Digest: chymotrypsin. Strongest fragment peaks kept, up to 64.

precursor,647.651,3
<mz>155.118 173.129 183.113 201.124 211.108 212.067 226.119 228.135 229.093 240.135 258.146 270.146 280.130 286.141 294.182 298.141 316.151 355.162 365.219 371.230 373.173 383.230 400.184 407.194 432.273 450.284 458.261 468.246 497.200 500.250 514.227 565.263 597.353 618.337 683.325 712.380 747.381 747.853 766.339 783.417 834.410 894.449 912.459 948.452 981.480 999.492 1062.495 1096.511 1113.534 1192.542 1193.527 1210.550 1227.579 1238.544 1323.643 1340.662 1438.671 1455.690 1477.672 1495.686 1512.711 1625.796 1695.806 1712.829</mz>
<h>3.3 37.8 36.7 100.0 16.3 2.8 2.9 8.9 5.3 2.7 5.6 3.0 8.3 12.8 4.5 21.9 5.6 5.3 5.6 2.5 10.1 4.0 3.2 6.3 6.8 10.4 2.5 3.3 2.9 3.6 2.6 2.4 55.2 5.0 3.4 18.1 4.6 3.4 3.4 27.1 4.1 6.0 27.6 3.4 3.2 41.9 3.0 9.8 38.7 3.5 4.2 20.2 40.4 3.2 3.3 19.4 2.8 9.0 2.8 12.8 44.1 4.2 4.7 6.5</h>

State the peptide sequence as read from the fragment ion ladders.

The 3+ precursor ion, m/z 647.651, has neutral mass 1939.931 Da.

y ladder as read from the C-terminus, with water plus a proton (19.018) as the base:
y2 294.182: +275.164 = a gap that may be F + K (this step gives no order)
y3 450.284: +156.102 = R
y4 597.353: +147.069 = F
y5 712.380: +115.027 = D
y6 783.417: +71.037 = A
y7 912.459: +129.042 = E
y8 999.492: +87.033 = S
y9 1113.534: +114.042 = N
y10 1227.579: +114.045 = N
y11 1340.662: +113.083 = L/I
y12 1455.690: +115.028 = D
y13 1512.711: +57.021 = G
y14 1625.796: +113.085 = L/I
y15 1712.829: +87.033 = S
Gap between the last y ion and the whole peptide (MH+): 228.11 = a gap that may be D + L/I, or E + V, or M + P (this step gives no order)

These singly charged ions give only part of the sequence: [228.11 Da]SLGDLNNSEADFR[275.164 Da]. Leu and Ile weigh the same, so both are written L.

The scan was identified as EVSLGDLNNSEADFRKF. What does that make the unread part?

The gap of 228.11 is EV, calculated 228.111.
The gap of 275.164 is KF, calculated 275.163.
The whole peptide comes to 1939.928 Da, against 1939.931 measured.

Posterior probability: 99%
Peak identities: y2 294.182, y3 450.284, y4 597.353, y5 712.380, y6 783.417, y7 912.459, y8 999.492, y8^2 500.250, y9 1113.534, y10 1227.579, y11 1340.662, y12 1455.690, y13 1512.711, y14 1625.796, y15 1712.829, b3 316.151, y3-H2O 432.273, y7-H2O 894.449, y8-H2O 981.480, y9-NH3 1096.511, y10-NH3 1210.550, y11-NH3 1323.643, y12-NH3 1438.671, y13-NH3 1495.686, y13-H2O^2 747.853, y15-NH3 1695.806, b2-H2O 211.108, b3-H2O 298.141, b5-H2O 468.246, a2 201.124, int. LN 228.135, int. NN 229.093, int. SLG-H2O 240.135, int. SLG 258.146, int. LGD 286.141, int. SLGD 373.173, int. GDLN 400.184